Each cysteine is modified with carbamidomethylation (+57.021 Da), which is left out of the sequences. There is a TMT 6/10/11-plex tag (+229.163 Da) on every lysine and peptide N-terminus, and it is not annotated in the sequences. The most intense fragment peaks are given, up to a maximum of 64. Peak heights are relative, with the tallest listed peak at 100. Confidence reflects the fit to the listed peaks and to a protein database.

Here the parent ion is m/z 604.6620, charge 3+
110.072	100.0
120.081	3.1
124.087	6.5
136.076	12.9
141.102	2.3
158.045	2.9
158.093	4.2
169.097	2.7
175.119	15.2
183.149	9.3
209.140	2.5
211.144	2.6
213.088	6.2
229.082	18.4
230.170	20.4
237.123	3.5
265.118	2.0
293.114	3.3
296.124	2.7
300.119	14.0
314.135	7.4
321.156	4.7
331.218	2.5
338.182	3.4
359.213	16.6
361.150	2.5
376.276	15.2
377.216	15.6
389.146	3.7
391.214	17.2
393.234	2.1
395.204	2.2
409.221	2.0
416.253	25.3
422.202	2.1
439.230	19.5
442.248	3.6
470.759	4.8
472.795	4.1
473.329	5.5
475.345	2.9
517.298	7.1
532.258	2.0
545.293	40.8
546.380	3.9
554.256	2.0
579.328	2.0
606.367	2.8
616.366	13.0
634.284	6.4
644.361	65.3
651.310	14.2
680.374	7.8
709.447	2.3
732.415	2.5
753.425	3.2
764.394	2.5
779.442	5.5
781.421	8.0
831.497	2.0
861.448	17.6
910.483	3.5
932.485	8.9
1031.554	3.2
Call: EWVHVAPLPDTYR
P(correct): 99%
Elemental formula: C82[13C]4H127N20[15N]O22 | Calculated mass: 1810.9569 Da | Intensity explained: 72% | Source protein: 5-phosphohydroxy-L-lysine phospho-lyase (Phykpl, Q8R1K4) | Species: Mus musculus
Assigned peaks: 110.07 [immonium H] | 136.08 [immonium Y] | 141.10 [internal-AP-CO] | 158.09 [y1-NH3] | 169.10 [internal-AP] | 175.12 [y1] | 183.15 [internal-PL-CO] | 211.14 [internal-PL] | 213.09 [internal-PD] | 230.17 [whole tag] | 237.12 [internal-TY-CO] | 265.12 [internal-TY] | 296.12 [internal-PDT-H2O] | 314.14 [internal-PDT] | 321.16 [y2-NH3] | 331.22 [a1] | 338.18 [y2] | 359.21 [b1] | 391.21 [b4 2+] | 422.20 [y3-NH3] | 439.23 [y3] | 517.30 [a2] | 545.29 [b2] | 554.26 [y4] | 616.37 [a3] | 634.28 [y5-NH3] | 644.36 [b3] | 651.31 [y5] | 753.43 [a4] | 764.39 [y6] | 781.42 [b4] | 861.45 [y7] | 932.49 [y8] | 1031.55 [y9]

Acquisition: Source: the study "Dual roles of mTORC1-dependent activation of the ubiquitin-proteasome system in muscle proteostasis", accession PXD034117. Species of origin: Mus musculus. Proteomics of mouse muscle with chronic mTORC1 stimulation through muscle-specific Tsc1 deletion, with or without PKB/Akt stimulation, compared with controls. The study tests how mTORC1 drives ubiquitin-proteasome system stimulation and muscle atrophy. Cleaved with trypsin. Instrument used: Q Exactive HF.